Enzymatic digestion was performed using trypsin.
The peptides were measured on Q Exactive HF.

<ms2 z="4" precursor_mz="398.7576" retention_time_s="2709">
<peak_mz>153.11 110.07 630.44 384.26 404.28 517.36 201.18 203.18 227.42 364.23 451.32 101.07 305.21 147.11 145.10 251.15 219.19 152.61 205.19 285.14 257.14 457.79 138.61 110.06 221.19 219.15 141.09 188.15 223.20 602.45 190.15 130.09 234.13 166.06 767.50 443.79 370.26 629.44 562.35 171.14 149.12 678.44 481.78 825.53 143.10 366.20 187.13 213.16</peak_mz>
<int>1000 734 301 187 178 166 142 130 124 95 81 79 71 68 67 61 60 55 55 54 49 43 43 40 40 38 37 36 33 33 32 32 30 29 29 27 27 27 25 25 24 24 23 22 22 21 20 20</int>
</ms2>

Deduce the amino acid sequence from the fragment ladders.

Precursor m/z 398.7576, charge 4+, neutral mass 1591.001 Da.

Starting from water plus a proton (19.018), the y series reads from the C-terminus:
y1 451.32: +432.30 = K(+304.21)
y3 678.44: +227.12 = a gap, perhaps A + R, or L/I + N, or Q + V
y4 825.53: +147.09 = F
What remains between the final y ion and the whole peptide (MH+)? 766.48 = an unresolved gap

b ions read from the N-terminal end; the starting point is a proton (1.007):
b1 404.28: +403.27 = V with the terminal +304.21
b2 517.36: +113.08 = L/I
b3 630.44: +113.08 = L/I
b4 767.50: +137.06 = H

Reading, N- to C-terminus: [iTRAQ8plex]-VLLHF[227.12]K[iTRAQ8plex] (unresolved stretches are given as masses). Mass does not tell L from I, so L stands for either.

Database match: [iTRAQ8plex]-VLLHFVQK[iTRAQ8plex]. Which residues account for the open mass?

227.12 Da is VQ, whose residues add up to 227.127.
Total: 1591.007 Da calculated, 1591.001 Da from the precursor.

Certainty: 99%
Explained peaks:
immonium Q	101.07
immonium H	110.07
whole tag	305.21
internal LLH	364.23
b4(2+)	384.26
b1	404.28
y1	451.32
b5(2+)	457.79
y5(2+)	481.78
b2	517.36
y2-NH3	562.35
a3	602.45
b3	630.44
y3	678.44
b4	767.50
y4	825.53